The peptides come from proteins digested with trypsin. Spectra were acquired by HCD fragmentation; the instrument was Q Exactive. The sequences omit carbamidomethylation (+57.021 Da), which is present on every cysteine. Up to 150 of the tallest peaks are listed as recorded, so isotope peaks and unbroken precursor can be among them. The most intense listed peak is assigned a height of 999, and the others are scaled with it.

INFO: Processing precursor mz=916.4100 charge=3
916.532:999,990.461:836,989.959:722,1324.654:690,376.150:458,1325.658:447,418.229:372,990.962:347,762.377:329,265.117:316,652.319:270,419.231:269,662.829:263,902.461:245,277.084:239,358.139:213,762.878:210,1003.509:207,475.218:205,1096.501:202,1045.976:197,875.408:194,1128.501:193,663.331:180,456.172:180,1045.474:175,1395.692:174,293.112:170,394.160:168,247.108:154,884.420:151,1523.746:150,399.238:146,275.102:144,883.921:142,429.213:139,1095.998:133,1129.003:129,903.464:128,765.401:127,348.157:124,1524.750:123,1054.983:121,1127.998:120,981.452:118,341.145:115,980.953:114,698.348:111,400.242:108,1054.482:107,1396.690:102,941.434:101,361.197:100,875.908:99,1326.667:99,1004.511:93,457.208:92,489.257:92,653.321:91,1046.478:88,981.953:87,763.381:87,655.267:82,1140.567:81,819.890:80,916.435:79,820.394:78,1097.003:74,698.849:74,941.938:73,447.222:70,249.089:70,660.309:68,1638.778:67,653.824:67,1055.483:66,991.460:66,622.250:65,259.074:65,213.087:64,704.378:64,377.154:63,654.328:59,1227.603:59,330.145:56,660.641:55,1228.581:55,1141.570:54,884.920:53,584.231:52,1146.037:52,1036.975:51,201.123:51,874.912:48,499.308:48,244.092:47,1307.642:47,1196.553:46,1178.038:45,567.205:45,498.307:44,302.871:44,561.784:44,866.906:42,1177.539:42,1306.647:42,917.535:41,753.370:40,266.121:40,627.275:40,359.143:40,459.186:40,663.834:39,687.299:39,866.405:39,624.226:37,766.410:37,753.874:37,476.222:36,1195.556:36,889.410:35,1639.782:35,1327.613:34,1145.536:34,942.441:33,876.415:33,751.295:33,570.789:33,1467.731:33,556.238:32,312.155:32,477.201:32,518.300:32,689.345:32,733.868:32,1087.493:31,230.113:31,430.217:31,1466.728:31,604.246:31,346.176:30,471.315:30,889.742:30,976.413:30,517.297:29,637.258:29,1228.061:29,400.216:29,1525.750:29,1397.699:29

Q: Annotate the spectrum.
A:
361.197	y2 +WR
489.257	y3 +Q
652.319	y4 +Y
765.401	y5 +I
902.461	y6 +H
1003.509	y7 +T
1140.567	y8 +H
570.789	y8^2
1227.603	y9 +S
1324.654	y10 +P
662.829	y10^2
1395.692	y11 +A
698.348	y11^2
1466.728	y12 +A
733.868	y12^2
1523.746	y13 +G
762.377	y13^2
1638.778	y14 +D
819.890	y14^2
883.921	y15^2 +Q
941.434	y16^2 +D
989.959	y17^2 +P
1054.482	y18^2 +E
1127.998	y19^2 +M(ox)
1177.539	y20^2 +V
1228.061	y21^2 +T
293.112	b2 +EY
394.160	b3 +T
561.784	y8-H2O^2
1306.647	y10-H2O
689.345	y11-H2O^2
753.370	y13-H2O^2
874.912	y15-H2O^2
875.408	y15-NH3^2
980.953	y17-H2O^2
1045.474	y18-H2O^2
1095.998	y19-CH4SO^2
1145.536	y20-CH4SO^2
275.102	b2-H2O
376.150	b3-H2O
475.218	b4-H2O
622.250	b5-H2O
751.295	b6-H2O
265.117	a2
201.123	internal-TV
213.087	internal-PD
244.092	internal-DQ
249.089	internal-M(ox)E-CO
259.074	internal-M(ox)E-H2O
277.084	internal-M(ox)E
330.145	internal-TVM(ox)-H2O
341.145	internal-PDQ
348.157	internal-TVM(ox)
456.172	internal-PDQD
477.201	internal-TVM(ox)E
584.231	internal-PDQDGA
266.121	a2 13C
377.154	b3-H2O 13C
476.222	b4-H2O 13C
653.321	y4 13C
654.328	y4 13C2
663.331	y10^2 13C
663.834	y10^2 13C2
698.849	y11^2 13C
753.874	y13-H2O^2 13C
762.878	y13^2 13C
763.381	y13^2 13C2
766.410	y5 13C
820.394	y14^2 13C
875.908	y15-NH3^2 13C
876.415	y15-NH3^2 13C2
884.420	y15^2 13C
884.920	y15^2 13C2
903.464	y6 13C
941.938	y16^2 13C
942.441	y16^2 13C2
981.452	y17-H2O^2 13C
981.953	y17-H2O^2 13C2
990.461	y17^2 13C
990.962	y17^2 13C2
991.460	y17^2 13C3
1004.511	y7 13C
1045.976	y18-H2O^2 13C
1046.478	y18-H2O^2 13C2
1054.983	y18^2 13C
1055.483	y18^2 13C2
1096.501	y19-CH4SO^2 13C
1097.003	y19-CH4SO^2 13C2
1128.501	y19^2 13C
1129.003	y19^2 13C2
1141.570	y8 13C
1146.037	y20-CH4SO^2 13C
1178.038	y20^2 13C
1307.642	y10-H2O 13C
1325.658	y10 13C
1326.667	y10 13C2
1396.690	y11 13C
1397.699	y11 13C2
1467.731	y12 13C
1524.750	y13 13C
1525.750	y13 13C2
1639.782	y14 13C

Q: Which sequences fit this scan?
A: EYTVM(ox)EPDQDGAAPSHTHIYQWR
Confidence: 99%
Close rivals: n/a